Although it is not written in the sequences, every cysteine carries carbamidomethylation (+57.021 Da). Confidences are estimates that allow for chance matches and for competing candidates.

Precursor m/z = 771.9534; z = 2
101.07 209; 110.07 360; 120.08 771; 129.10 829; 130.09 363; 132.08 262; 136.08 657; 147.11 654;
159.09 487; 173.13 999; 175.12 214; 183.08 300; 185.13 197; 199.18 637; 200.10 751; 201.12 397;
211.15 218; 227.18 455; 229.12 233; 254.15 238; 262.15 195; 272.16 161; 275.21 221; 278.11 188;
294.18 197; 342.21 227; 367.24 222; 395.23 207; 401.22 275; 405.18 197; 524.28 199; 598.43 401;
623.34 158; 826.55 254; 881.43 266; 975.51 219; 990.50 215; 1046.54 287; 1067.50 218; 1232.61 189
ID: AQFEQLVEPLIKK
ID confidence: highly likely, 90%
PTMs: none; Formula: C72H119N17O20; Precursor mass error: +6.8 ppm; Explained intensity: 38%; Cleavages seen: 5 of 12; Protein: Heat shock protein SSC1, mitochondrial (SSC1, P83784); Position in protein: 327-339; Taxon: Candida albicans; Measured neutral mass: 1541.892 Da; Stretches of unproven order: A1-Q2, F3-L6, V7-E8, P9-I11
Labelled peaks: 147.11 y1, 275.21 y2, 598.43 y5, 826.55 y7, 200.10 b2, 129.10 y1-H2O, 130.09 y1-NH3, 183.08 b2-NH3, 342.21 int LVE, 405.18 int QFE, 101.07 immonium Q, 120.08 immonium F
Another precursor seems to contribute: SLNCWEEVETFK (2+), giving 201.12 b2, 294.18 y2, 395.23 y3, 524.28 y4, 623.34 y5, 881.43 y7

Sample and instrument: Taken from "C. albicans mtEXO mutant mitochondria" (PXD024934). Taxonomy: Candida albicans. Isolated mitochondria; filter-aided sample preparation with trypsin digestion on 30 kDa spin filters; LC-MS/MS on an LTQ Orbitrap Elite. Conditions of this sample: material: isolated mitochondria; extract: FASP trypsin digest. enzyme=trypsin. MS2 spectra: HCD, acquired on LTQ Orbitrap Elite.